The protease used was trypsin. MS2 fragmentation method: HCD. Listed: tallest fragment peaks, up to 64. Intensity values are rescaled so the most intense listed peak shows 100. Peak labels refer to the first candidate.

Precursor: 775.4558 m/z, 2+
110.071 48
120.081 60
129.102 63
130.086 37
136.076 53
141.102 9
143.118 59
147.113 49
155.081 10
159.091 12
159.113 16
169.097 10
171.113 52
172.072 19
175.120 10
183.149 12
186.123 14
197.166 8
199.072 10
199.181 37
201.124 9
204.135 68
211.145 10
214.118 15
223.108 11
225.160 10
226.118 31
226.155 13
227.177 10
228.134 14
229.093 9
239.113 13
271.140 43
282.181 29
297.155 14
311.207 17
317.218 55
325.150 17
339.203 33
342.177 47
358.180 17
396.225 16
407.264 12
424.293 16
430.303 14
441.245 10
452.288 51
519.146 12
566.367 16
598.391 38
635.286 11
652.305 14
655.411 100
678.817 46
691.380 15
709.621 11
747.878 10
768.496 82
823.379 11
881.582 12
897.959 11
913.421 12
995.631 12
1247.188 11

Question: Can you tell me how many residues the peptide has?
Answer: Residue count: 16.

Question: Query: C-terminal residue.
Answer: K = lysine.

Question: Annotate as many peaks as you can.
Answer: 147.113 [y1]; 204.135 [y2]; 317.218 [y3]; 430.303 [y4]; 598.391 [y6]; 655.411 [y7]; 768.496 [y8]; 881.582 [y9]; 995.631 [y10]; 171.113 [b2]; 228.134 [b3]; 342.177 [b4]; 441.245 [b5]; 129.102 [y1-H2O]; 130.086 [y1-NH3]; 186.123 [y2-H2O]; 325.150 [b4-NH3]; 652.305 [b7-NH3]; 143.118 [a2]; 141.102 [internal-PA-CO]; 155.081 [internal-GP]; 169.097 [internal-PA]; 172.072 [internal-GN]; 199.181 [internal-II-CO]; 214.118 [internal-NV]; 226.118 [internal-GPA]; 227.177 [internal-II]; 229.093 [internal-NN]; 271.140 [internal-VGN]; 282.181 [internal-PAL]; 339.203 [internal-IGPA]; 452.288 [internal-PALIG]

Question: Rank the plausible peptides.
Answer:
1) AVGNVNNIIGPALIGK	99%

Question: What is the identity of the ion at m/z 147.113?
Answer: The ion at m/z 147.113 is y1, corresponding to the last residue (K), charge 1+.

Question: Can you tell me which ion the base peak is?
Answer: The ion at m/z 655.411 is y7, corresponding to the last 7 residues (GPALIGK), charge 1+.

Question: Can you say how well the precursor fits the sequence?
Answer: The expected m/z is 775.4567, making the error -1.1 ppm.